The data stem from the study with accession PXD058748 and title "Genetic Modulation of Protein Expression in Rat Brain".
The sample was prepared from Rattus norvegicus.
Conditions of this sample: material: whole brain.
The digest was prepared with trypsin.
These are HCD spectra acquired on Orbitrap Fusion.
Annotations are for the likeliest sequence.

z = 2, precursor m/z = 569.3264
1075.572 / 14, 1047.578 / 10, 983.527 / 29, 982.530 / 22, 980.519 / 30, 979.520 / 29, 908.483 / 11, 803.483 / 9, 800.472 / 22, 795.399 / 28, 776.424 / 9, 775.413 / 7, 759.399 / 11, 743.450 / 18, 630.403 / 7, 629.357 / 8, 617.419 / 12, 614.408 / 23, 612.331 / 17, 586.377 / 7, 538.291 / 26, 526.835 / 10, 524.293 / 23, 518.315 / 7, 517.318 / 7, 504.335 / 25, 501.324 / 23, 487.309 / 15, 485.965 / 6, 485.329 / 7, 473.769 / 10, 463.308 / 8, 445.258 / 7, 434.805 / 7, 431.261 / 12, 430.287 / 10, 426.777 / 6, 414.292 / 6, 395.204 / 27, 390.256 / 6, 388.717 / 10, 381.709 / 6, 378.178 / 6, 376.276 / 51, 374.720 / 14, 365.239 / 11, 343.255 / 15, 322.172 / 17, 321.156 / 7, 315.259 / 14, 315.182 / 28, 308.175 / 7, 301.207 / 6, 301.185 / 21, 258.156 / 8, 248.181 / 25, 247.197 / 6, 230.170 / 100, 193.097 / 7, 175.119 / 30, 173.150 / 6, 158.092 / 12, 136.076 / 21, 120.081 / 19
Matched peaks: 175.119 y1+ +R, 395.204 y3+ +GY, 795.399 y7+, 343.255 b1+ +(tmt)-I, 430.287 b2+ +S, 501.324 b3+ +A, 614.408 b4+ +L, 743.450 b5+ +E, 800.472 b6+ +G, 158.092 y1-NH3+, 321.156 y2-NH3+, 378.178 y3-NH3+, 315.259 a1+, 136.076 Y immonium, 230.170 intact tag
Matches:
- (tmt)-ISALEGYR | confident, 99%
Theoretical neutral mass: 1136.6393 Da; Share of listed intensity explained: 35%; Cleavages seen: 7 of 7; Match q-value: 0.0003; Precursor neutral mass: 1136.638 Da; Residues the ladder does not order: none